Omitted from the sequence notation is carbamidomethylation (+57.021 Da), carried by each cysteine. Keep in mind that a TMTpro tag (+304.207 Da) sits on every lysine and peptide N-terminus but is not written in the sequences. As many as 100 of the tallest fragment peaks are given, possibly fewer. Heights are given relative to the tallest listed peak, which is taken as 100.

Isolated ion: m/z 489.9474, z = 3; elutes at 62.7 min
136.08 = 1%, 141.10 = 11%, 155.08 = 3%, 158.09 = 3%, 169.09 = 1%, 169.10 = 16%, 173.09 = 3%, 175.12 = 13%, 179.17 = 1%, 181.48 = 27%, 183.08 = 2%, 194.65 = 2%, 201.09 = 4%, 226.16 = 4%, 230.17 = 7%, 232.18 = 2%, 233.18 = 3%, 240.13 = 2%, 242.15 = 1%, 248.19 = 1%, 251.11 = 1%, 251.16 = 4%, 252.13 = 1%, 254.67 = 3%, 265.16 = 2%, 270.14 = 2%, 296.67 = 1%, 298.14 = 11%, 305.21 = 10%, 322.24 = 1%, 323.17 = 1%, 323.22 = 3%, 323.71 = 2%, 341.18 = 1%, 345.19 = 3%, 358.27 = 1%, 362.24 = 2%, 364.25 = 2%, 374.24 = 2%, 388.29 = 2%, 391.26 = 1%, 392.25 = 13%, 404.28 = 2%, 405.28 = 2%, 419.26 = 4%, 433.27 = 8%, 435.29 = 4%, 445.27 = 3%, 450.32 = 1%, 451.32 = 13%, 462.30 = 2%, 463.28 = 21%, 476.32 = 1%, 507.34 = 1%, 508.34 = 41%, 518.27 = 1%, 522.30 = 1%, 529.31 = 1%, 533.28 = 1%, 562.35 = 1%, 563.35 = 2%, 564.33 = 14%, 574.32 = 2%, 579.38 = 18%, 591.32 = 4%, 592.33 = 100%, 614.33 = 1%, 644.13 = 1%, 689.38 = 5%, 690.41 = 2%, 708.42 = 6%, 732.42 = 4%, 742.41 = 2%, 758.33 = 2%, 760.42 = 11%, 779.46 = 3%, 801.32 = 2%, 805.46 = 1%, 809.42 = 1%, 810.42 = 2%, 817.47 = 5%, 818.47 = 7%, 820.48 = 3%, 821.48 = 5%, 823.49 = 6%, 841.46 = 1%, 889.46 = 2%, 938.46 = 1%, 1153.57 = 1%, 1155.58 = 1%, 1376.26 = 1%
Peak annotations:
y1 +K 451.32
y1^2 226.16
y2 +G 508.34
y2^2 254.67
y3 +A 579.38
y4 +E 708.42
y5 +A 779.46
b1 +S 392.25
b2 +A 463.28
b3 +E 592.33
b4 +P 689.38
b5 +A 760.42
b6 +E 889.46
y3-17 562.35
y4-18 690.41
b2-18 445.27
b3-18 574.32
b5-18 742.41
a1 364.25
a2 435.29
a3 564.33
a5 732.42
internal-PA-28 141.10
internal-PA 169.10
internal-AE-28 173.09
internal-AE-18 183.08
internal-AE 201.09
internal-AEP 298.14
whole tag 305.21
Interpretation: SAEPAEAGK
Assignment confidence: 99%
Chemical formula: C51[13C]14H108N12[15N]4O21
Monoisotopic mass: 1466.8226 Da
Backbone bonds with an ion: 8 of 8
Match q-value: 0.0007
Residues whose order the peaks leave open: none

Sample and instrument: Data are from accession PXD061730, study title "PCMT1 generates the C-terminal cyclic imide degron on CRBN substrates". Species listed for the study: Homo sapiens and Mus musculus. Recorded for this sample: run type: fraction series; material: hippocampus; tmt channels: wild type and Crbn knockout mice (4 each); fraction: 10. Cleaved with trypsin. Peptides were fragmented with HCD and the spectra were recorded on Orbitrap Eclipse.